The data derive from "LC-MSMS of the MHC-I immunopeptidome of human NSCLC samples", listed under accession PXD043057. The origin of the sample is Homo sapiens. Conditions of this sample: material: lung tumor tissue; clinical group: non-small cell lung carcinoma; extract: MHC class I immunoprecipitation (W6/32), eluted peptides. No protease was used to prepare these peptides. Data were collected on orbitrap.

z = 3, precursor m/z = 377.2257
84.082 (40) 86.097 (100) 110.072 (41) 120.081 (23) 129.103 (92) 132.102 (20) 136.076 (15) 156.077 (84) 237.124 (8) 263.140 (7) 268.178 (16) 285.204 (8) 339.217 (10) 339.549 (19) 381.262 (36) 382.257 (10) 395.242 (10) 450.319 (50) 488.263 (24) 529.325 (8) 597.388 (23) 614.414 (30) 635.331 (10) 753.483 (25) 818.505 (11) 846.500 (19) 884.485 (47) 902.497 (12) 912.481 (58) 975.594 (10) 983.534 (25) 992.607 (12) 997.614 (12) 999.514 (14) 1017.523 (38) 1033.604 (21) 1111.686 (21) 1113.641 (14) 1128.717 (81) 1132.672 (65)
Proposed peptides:
1. KRIPFGFKH: confident, 99%
Theoretical neutral mass: 1128.6556 Da
Precursor error: -0.3 ppm
Explained intensity: 35%
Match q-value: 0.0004
Protein: DNA-directed RNA polymerase II subunit RPB1 (POLR2A, P24928)
Protein positions: 796-804
Organism: Homo sapiens
Stretches of unproven order: K1-R2, I3-P4, G6-F7
Peak assignments: 84.082: immonium K-NH3, 86.097: immonium L/I, 110.072: immonium H, 120.081: immonium F, 156.077: y1, 268.178: b2-NH3, 285.204: b2, 381.262: b3-NH3, 488.263: y4, 635.331: y5, 818.505: a7, 846.500: b7